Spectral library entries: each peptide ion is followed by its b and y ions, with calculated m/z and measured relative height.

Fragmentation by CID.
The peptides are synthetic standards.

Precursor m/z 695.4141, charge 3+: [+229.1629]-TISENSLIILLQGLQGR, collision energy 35
	mass = 232.140; RelativeIntensity = 23; ann = y2
	mass = 331.218; RelativeIntensity = 2; ann = b1
	mass = 360.199; RelativeIntensity = 27; ann = y3
	mass = 442.769; RelativeIntensity = 2; ann = y8^2
	mass = 444.302; RelativeIntensity = 4; ann = b2
	mass = 473.283; RelativeIntensity = 27; ann = y4
	mass = 530.305; RelativeIntensity = 100; ann = y5
	mass = 531.334; RelativeIntensity = 41; ann = b3
	mass = 612.395; RelativeIntensity = 4; ann = y11^2
	mass = 655.911; RelativeIntensity = 16; ann = y12^2
	mass = 658.363; RelativeIntensity = 73; ann = y6
	mass = 660.377; RelativeIntensity = 14; ann = b4
	mass = 771.447; RelativeIntensity = 30; ann = y7
	mass = 774.419; RelativeIntensity = 5; ann = b5
	mass = 884.531; RelativeIntensity = 21; ann = y8
	mass = 974.536; RelativeIntensity = 11; ann = b7
	mass = 1087.620; RelativeIntensity = 29; ann = b8
	mass = 1200.704; RelativeIntensity = 14; ann = b9
	mass = 1313.788; RelativeIntensity = 9; ann = b10
	mass = 1426.872; RelativeIntensity = 7; ann = b11

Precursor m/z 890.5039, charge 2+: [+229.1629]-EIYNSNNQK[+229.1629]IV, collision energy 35
	mass = 359.213; RelativeIntensity = 8; ann = b1
	mass = 472.297; RelativeIntensity = 9; ann = b2
	mass = 472.790; RelativeIntensity = 2; ann = y6^2
	mass = 635.360; RelativeIntensity = 8; ann = b3
	mass = 749.403; RelativeIntensity = 8; ann = b4
	mass = 775.422; RelativeIntensity = 100; ann = b9^2
	mass = 830.530; RelativeIntensity = 2; ann = y5
	mass = 831.964; RelativeIntensity = 1; ann = b10^2
	mass = 836.435; RelativeIntensity = 4; ann = b5
	mass = 944.573; RelativeIntensity = 2; ann = y6
	mass = 950.478; RelativeIntensity = 3; ann = b6
	mass = 1031.605; RelativeIntensity = 4; ann = y7
	mass = 1145.648; RelativeIntensity = 7; ann = y8
	mass = 1308.711; RelativeIntensity = 8; ann = y9
	mass = 1421.795; RelativeIntensity = 4; ann = y10

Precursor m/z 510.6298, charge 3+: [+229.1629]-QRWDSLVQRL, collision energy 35
	mass = 258.169; RelativeIntensity = 7; ann = y4^2
	mass = 408.222; RelativeIntensity = 100; ann = b4^2
	mass = 415.740; RelativeIntensity = 2; ann = y7^2
	mass = 416.262; RelativeIntensity = 7; ann = y3
	mass = 451.738; RelativeIntensity = 9; ann = b5^2
	mass = 515.330; RelativeIntensity = 7; ann = y4
	mass = 557.814; RelativeIntensity = 9; ann = b7^2
	mass = 621.843; RelativeIntensity = 9; ann = b8^2
	mass = 628.414; RelativeIntensity = 4; ann = y5
	mass = 715.446; RelativeIntensity = 35; ann = y6

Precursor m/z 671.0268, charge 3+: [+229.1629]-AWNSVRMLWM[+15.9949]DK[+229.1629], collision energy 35
	mass = 376.276; RelativeIntensity = 75; ann = y1
	mass = 472.269; RelativeIntensity = 25; ann = b6^2
	mass = 487.287; RelativeIntensity = 25; ann = b2
	mass = 638.338; RelativeIntensity = 50; ann = y3
	mass = 787.430; RelativeIntensity = 25; ann = b5
	mass = 818.402; RelativeIntensity = 100; ann = b11^2
	mass = 824.417; RelativeIntensity = 50; ann = y4
	mass = 855.937; RelativeIntensity = 25; ann = y11^2

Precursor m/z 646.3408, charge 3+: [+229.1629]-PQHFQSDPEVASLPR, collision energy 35
	mass = 272.172; RelativeIntensity = 3; ann = y2
	mass = 296.674; RelativeIntensity = 6; ann = b3^2
	mass = 370.208; RelativeIntensity = 7; ann = b4^2
	mass = 385.256; RelativeIntensity = 1; ann = y3
	mass = 434.748; RelativeIntensity = 36; ann = y8^2
	mass = 455.282; RelativeIntensity = 8; ann = b2
	mass = 472.288; RelativeIntensity = 8; ann = y4
	mass = 477.753; RelativeIntensity = 9; ann = b6^2
	mass = 492.261; RelativeIntensity = 1; ann = y9^2
	mass = 535.777; RelativeIntensity = 100; ann = y10^2
	mass = 543.325; RelativeIntensity = 15; ann = y5
	mass = 583.793; RelativeIntensity = 1; ann = b8^2
	mass = 592.340; RelativeIntensity = 21; ann = b3
	mass = 599.807; RelativeIntensity = 2; ann = y11^2
	mass = 642.393; RelativeIntensity = 1; ann = y6
	mass = 673.341; RelativeIntensity = 2; ann = y12^2
	mass = 697.849; RelativeIntensity = 9; ann = b10^2
	mass = 733.367; RelativeIntensity = 6; ann = b11^2
	mass = 739.409; RelativeIntensity = 11; ann = b4
	mass = 741.870; RelativeIntensity = 3; ann = y13^2
	mass = 771.436; RelativeIntensity = 5; ann = y7
	mass = 776.883; RelativeIntensity = 3; ann = b12^2
	mass = 805.900; RelativeIntensity = 4; ann = y14^2
	mass = 833.425; RelativeIntensity = 1; ann = b13^2
	mass = 867.467; RelativeIntensity = 2; ann = b5
	mass = 868.489; RelativeIntensity = 55; ann = y8
	mass = 881.952; RelativeIntensity = 1; ann = b14^2
	mass = 954.500; RelativeIntensity = 1; ann = b6
	mass = 983.516; RelativeIntensity = 4; ann = y9
	mass = 1069.526; RelativeIntensity = 12; ann = b7
	mass = 1070.548; RelativeIntensity = 19; ann = y10
	mass = 1198.606; RelativeIntensity = 2; ann = y11

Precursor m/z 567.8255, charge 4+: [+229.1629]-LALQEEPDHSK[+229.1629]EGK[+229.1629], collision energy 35
	mass = 343.254; RelativeIntensity = 2; ann = b1
	mass = 376.276; RelativeIntensity = 14; ann = y1
	mass = 381.901; RelativeIntensity = 29; ann = y6^3
	mass = 414.291; RelativeIntensity = 12; ann = b2
	mass = 420.243; RelativeIntensity = 4; ann = y7^3
	mass = 433.297; RelativeIntensity = 11; ann = y2
	mass = 452.594; RelativeIntensity = 71; ann = y8^3
	mass = 460.302; RelativeIntensity = 14; ann = y4^2
	mass = 495.608; RelativeIntensity = 22; ann = y9^3
	mass = 503.818; RelativeIntensity = 18; ann = y5^2
	mass = 527.375; RelativeIntensity = 23; ann = b3
	mass = 538.623; RelativeIntensity = 3; ann = y10^3
	mass = 562.340; RelativeIntensity = 4; ann = y3
	mass = 572.348; RelativeIntensity = 18; ann = y6^2
	mass = 612.668; RelativeIntensity = 6; ann = b12^3
	mass = 629.861; RelativeIntensity = 11; ann = y7^2
	mass = 631.833; RelativeIntensity = 7; ann = b9^2
	mass = 642.683; RelativeIntensity = 3; ann = y13^3
	mass = 655.434; RelativeIntensity = 16; ann = b4
	mass = 675.349; RelativeIntensity = 5; ann = b10^2
	mass = 678.388; RelativeIntensity = 100; ann = y8^2
	mass = 742.909; RelativeIntensity = 5; ann = y9^2
	mass = 784.477; RelativeIntensity = 32; ann = b5
	mass = 807.430; RelativeIntensity = 8; ann = y10^2
	mass = 913.519; RelativeIntensity = 21; ann = b6
	mass = 1125.599; RelativeIntensity = 3; ann = b8

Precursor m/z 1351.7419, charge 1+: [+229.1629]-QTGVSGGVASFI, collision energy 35
	mass = 459.276; RelativeIntensity = 7; ann = b2
	mass = 516.298; RelativeIntensity = 18; ann = b3
	mass = 615.366; RelativeIntensity = 38; ann = b4
	mass = 702.398; RelativeIntensity = 29; ann = b5
	mass = 759.420; RelativeIntensity = 16; ann = b6
	mass = 816.441; RelativeIntensity = 55; ann = b7
	mass = 915.510; RelativeIntensity = 100; ann = b8
	mass = 986.547; RelativeIntensity = 98; ann = b9
	mass = 994.520; RelativeIntensity = 5; ann = y11
	mass = 1073.579; RelativeIntensity = 79; ann = b10
	mass = 1220.647; RelativeIntensity = 61; ann = b11

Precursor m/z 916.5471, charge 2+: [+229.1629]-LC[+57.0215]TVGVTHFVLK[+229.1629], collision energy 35
	mass = 343.254; RelativeIntensity = 25; ann = b1
	mass = 376.276; RelativeIntensity = 93; ann = y1
	mass = 487.305; RelativeIntensity = 5; ann = y6^2
	mass = 489.360; RelativeIntensity = 76; ann = y2
	mass = 503.285; RelativeIntensity = 25; ann = b2
	mass = 536.839; RelativeIntensity = 3; ann = y7^2
	mass = 549.302; RelativeIntensity = 11; ann = b8^2
	mass = 565.350; RelativeIntensity = 2; ann = y8^2
	mass = 588.428; RelativeIntensity = 45; ann = y3
	mass = 604.333; RelativeIntensity = 39; ann = b3
	mass = 614.884; RelativeIntensity = 4; ann = y9^2
	mass = 622.837; RelativeIntensity = 21; ann = b9^2
	mass = 665.408; RelativeIntensity = 2; ann = y10^2
	mass = 672.371; RelativeIntensity = 31; ann = b10^2
	mass = 703.401; RelativeIntensity = 53; ann = b4
	mass = 728.913; RelativeIntensity = 9; ann = b11^2
	mass = 735.497; RelativeIntensity = 64; ann = y4
	mass = 745.424; RelativeIntensity = 29; ann = y11^2
	mass = 760.422; RelativeIntensity = 65; ann = b5
	mass = 859.491; RelativeIntensity = 81; ann = b6
	mass = 872.556; RelativeIntensity = 65; ann = y5
	mass = 960.539; RelativeIntensity = 44; ann = b7
	mass = 973.603; RelativeIntensity = 77; ann = y6
	mass = 1072.672; RelativeIntensity = 16; ann = y7
	mass = 1097.598; RelativeIntensity = 36; ann = b8
	mass = 1129.693; RelativeIntensity = 100; ann = y8
	mass = 1228.761; RelativeIntensity = 25; ann = y9
	mass = 1244.666; RelativeIntensity = 44; ann = b9
	mass = 1329.809; RelativeIntensity = 19; ann = y10
	mass = 1343.734; RelativeIntensity = 43; ann = b10
	mass = 1456.818; RelativeIntensity = 46; ann = b11
	mass = 1489.840; RelativeIntensity = 26; ann = y11

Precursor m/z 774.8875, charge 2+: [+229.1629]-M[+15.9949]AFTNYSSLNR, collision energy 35
	mass = 289.162; RelativeIntensity = 6; ann = y2
	mass = 377.206; RelativeIntensity = 32; ann = b1
	mass = 402.246; RelativeIntensity = 16; ann = y3
	mass = 427.212; RelativeIntensity = 10; ann = y7^2
	mass = 448.243; RelativeIntensity = 16; ann = b2
	mass = 477.736; RelativeIntensity = 26; ann = y8^2
	mass = 489.278; RelativeIntensity = 58; ann = y4
	mass = 576.310; RelativeIntensity = 26; ann = y5
	mass = 586.788; RelativeIntensity = 3; ann = y10^2
	mass = 595.311; RelativeIntensity = 35; ann = b3
	mass = 696.359; RelativeIntensity = 16; ann = b4
	mass = 739.373; RelativeIntensity = 29; ann = y6
	mass = 810.402; RelativeIntensity = 26; ann = b5
	mass = 853.416; RelativeIntensity = 45; ann = y7
	mass = 954.464; RelativeIntensity = 48; ann = y8
	mass = 973.465; RelativeIntensity = 29; ann = b6
	mass = 1060.497; RelativeIntensity = 29; ann = b7
	mass = 1101.532; RelativeIntensity = 65; ann = y9
	mass = 1147.529; RelativeIntensity = 16; ann = b8
	mass = 1172.569; RelativeIntensity = 100; ann = y10
	mass = 1260.613; RelativeIntensity = 16; ann = b9
	mass = 1374.656; RelativeIntensity = 52; ann = b10

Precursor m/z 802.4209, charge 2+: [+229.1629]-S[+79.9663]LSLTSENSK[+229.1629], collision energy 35
	mass = 376.276; RelativeIntensity = 19; ann = y1
	mass = 397.169; RelativeIntensity = 9; ann = b1
	mass = 447.740; RelativeIntensity = 2; ann = y6^2
	mass = 463.308; RelativeIntensity = 8; ann = y2
	mass = 504.282; RelativeIntensity = 5; ann = y7^2
	mass = 547.798; RelativeIntensity = 1; ann = y8^2
	mass = 577.351; RelativeIntensity = 19; ann = y3
	mass = 597.285; RelativeIntensity = 2; ann = b3
	mass = 604.340; RelativeIntensity = 2; ann = y9^2
	mass = 706.393; RelativeIntensity = 8; ann = y4
	mass = 710.369; RelativeIntensity = 9; ann = b4
	mass = 793.425; RelativeIntensity = 100; ann = y5
	mass = 894.473; RelativeIntensity = 41; ann = y6
	mass = 898.448; RelativeIntensity = 1; ann = b6
	mass = 1007.557; RelativeIntensity = 16; ann = y7
	mass = 1027.491; RelativeIntensity = 3; ann = b7
	mass = 1094.589; RelativeIntensity = 24; ann = y8
	mass = 1141.534; RelativeIntensity = 5; ann = b8
	mass = 1207.673; RelativeIntensity = 16; ann = y9
	mass = 1228.566; RelativeIntensity = 3; ann = b9

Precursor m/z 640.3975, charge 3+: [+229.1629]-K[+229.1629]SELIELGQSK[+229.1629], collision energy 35
	mass = 376.276; RelativeIntensity = 27; ann = y1
	mass = 381.240; RelativeIntensity = 2; ann = y5^2
	mass = 402.255; RelativeIntensity = 38; ann = b3^2
	mass = 445.761; RelativeIntensity = 4; ann = y6^2
	mass = 458.797; RelativeIntensity = 27; ann = b4^2
	mass = 463.308; RelativeIntensity = 26; ann = y2
	mass = 502.303; RelativeIntensity = 6; ann = y7^2
	mass = 515.339; RelativeIntensity = 34; ann = b5^2
	mass = 558.845; RelativeIntensity = 5; ann = y8^2
	mass = 579.860; RelativeIntensity = 100; ann = b6^2
	mass = 587.428; RelativeIntensity = 6; ann = b1
	mass = 591.366; RelativeIntensity = 22; ann = y3
	mass = 623.366; RelativeIntensity = 14; ann = y9^2
	mass = 648.388; RelativeIntensity = 33; ann = y4
	mass = 664.913; RelativeIntensity = 25; ann = b8^2
	mass = 666.882; RelativeIntensity = 4; ann = y10^2
	mass = 674.460; RelativeIntensity = 4; ann = b2
	mass = 728.942; RelativeIntensity = 21; ann = b9^2
	mass = 761.472; RelativeIntensity = 25; ann = y5
	mass = 772.458; RelativeIntensity = 19; ann = b10^2
	mass = 803.503; RelativeIntensity = 5; ann = b3
	mass = 890.514; RelativeIntensity = 14; ann = y6
	mass = 916.587; RelativeIntensity = 4; ann = b4
	mass = 1003.599; RelativeIntensity = 6; ann = y7
	mass = 1029.671; RelativeIntensity = 4; ann = b5
	mass = 1116.683; RelativeIntensity = 3; ann = y8
	mass = 1158.714; RelativeIntensity = 4; ann = b6

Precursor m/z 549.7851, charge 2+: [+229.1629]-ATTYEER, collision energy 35
	mass = 175.119; RelativeIntensity = 13; ann = y1
	mass = 301.207; RelativeIntensity = 5; ann = b1
	mass = 304.162; RelativeIntensity = 63; ann = y2
	mass = 402.255; RelativeIntensity = 3; ann = b2
	mass = 433.204; RelativeIntensity = 2; ann = y3
	mass = 503.303; RelativeIntensity = 9; ann = b3
	mass = 596.267; RelativeIntensity = 2; ann = y4
	mass = 666.366; RelativeIntensity = 15; ann = b4
	mass = 697.315; RelativeIntensity = 3; ann = y5
	mass = 795.409; RelativeIntensity = 100; ann = b5
	mass = 798.363; RelativeIntensity = 8; ann = y6
	mass = 924.451; RelativeIntensity = 25; ann = b6

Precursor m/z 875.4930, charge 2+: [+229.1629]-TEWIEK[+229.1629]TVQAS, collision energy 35
	mass = 331.218; RelativeIntensity = 3; ann = b1
	mass = 431.763; RelativeIntensity = 1; ann = y6^2
	mass = 460.260; RelativeIntensity = 10; ann = b2
	mass = 623.366; RelativeIntensity = 11; ann = b6^2
	mass = 645.866; RelativeIntensity = 2; ann = y9^2
	mass = 646.340; RelativeIntensity = 10; ann = b3
	mass = 673.890; RelativeIntensity = 25; ann = b7^2
	mass = 710.388; RelativeIntensity = 4; ann = y10^2
	mass = 723.424; RelativeIntensity = 34; ann = b8^2
	mass = 759.424; RelativeIntensity = 15; ann = b4
	mass = 787.453; RelativeIntensity = 100; ann = b9^2
	mass = 822.972; RelativeIntensity = 91; ann = b10^2
	mass = 862.520; RelativeIntensity = 10; ann = y6
	mass = 888.466; RelativeIntensity = 10; ann = b5
	mass = 991.562; RelativeIntensity = 11; ann = y7
	mass = 1104.646; RelativeIntensity = 6; ann = y8
	mass = 1245.724; RelativeIntensity = 3; ann = b6
	mass = 1290.725; RelativeIntensity = 13; ann = y9
	mass = 1346.772; RelativeIntensity = 2; ann = b7
	mass = 1419.768; RelativeIntensity = 4; ann = y10
	mass = 1445.840; RelativeIntensity = 4; ann = b8

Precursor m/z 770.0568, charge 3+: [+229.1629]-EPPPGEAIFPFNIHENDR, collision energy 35
	mass = 359.213; RelativeIntensity = 20; ann = b1
	mass = 404.189; RelativeIntensity = 7; ann = y3
	mass = 449.212; RelativeIntensity = 4; ann = y7^2
	mass = 456.266; RelativeIntensity = 20; ann = b2
	mass = 522.747; RelativeIntensity = 7; ann = y8^2
	mass = 533.231; RelativeIntensity = 11; ann = y4
	mass = 553.318; RelativeIntensity = 9; ann = b3
	mass = 571.273; RelativeIntensity = 68; ann = y9^2
	mass = 644.807; RelativeIntensity = 59; ann = y10^2
	mass = 670.290; RelativeIntensity = 32; ann = y5
	mass = 701.349; RelativeIntensity = 9; ann = y11^2
	mass = 707.393; RelativeIntensity = 14; ann = b5
	mass = 736.868; RelativeIntensity = 19; ann = y12^2
	mass = 783.374; RelativeIntensity = 7; ann = y6
	mass = 829.900; RelativeIntensity = 1; ann = y14^2
	mass = 836.435; RelativeIntensity = 17; ann = b6
	mass = 878.426; RelativeIntensity = 2; ann = y15^2
	mass = 888.470; RelativeIntensity = 9; ann = b14^2
	mass = 897.417; RelativeIntensity = 19; ann = y7
	mass = 907.472; RelativeIntensity = 64; ann = b7
	mass = 926.952; RelativeIntensity = 2; ann = y16^2
	mass = 952.991; RelativeIntensity = 6; ann = b15^2
	mass = 975.479; RelativeIntensity = 21; ann = y17^2
	mass = 1010.012; RelativeIntensity = 4; ann = b16^2
	mass = 1020.556; RelativeIntensity = 38; ann = b8
	mass = 1044.486; RelativeIntensity = 12; ann = y8
	mass = 1067.526; RelativeIntensity = 20; ann = b17^2
	mass = 1141.538; RelativeIntensity = 100; ann = y9
	mass = 1167.625; RelativeIntensity = 32; ann = b9
	mass = 1288.607; RelativeIntensity = 23; ann = y10
	mass = 1401.691; RelativeIntensity = 2; ann = y11